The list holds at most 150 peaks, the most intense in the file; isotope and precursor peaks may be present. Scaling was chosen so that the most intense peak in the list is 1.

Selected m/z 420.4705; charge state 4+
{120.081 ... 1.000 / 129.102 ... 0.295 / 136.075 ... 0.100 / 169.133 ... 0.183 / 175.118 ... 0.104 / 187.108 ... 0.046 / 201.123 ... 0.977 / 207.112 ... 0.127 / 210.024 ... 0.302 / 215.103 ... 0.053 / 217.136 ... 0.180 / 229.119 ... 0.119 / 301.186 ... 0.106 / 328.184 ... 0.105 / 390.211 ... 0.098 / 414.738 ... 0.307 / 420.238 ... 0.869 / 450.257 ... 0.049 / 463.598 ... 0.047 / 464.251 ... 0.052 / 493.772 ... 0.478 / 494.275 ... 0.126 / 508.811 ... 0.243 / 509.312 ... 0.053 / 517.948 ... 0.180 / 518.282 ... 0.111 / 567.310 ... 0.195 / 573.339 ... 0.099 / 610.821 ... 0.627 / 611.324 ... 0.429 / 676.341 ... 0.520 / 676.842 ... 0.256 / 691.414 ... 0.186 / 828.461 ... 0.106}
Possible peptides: {"VDLMSFSAHKVYGPK": "very high"}
Modifications: none
Elemental formula: C77H119N19O21S
Intensity explained: 70%
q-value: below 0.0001
Order not fixed by the main ion series: V1-D2, K10-V11, G13-K15
Fragment matches: 301.186 = y3, 464.251 = y4, 691.414 = y6, 828.461 = y7, 414.738 = y7^2, 450.257 = y8^2, 493.772 = y9^2, 567.310 = y10^2, 610.821 = y11^2, 676.341 = y12^2, 215.103 = b2, 328.184 = b3, 129.102 = y1-H2O, 187.108 = a2, 201.123 = DL-CO internal, 229.119 = DL internal, 120.081 = F immonium, 136.075 = Y immonium, 494.275 = y9^2 isotope, 611.324 = y11^2 isotope, 676.842 = y12^2 isotope

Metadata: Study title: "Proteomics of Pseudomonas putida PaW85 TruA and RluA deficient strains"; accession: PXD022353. Sample source (organism): Pseudomonas putida KT2440. Recorded for this sample: strain: PaW85 (KT2440 isogenic); material: whole cells; genotype: rluA deletion; medium: M9 glucose + casamino acids; time: mid-log phase. Digested with trypsin. Tandem mass spectra were obtained on LTQ Orbitrap XL.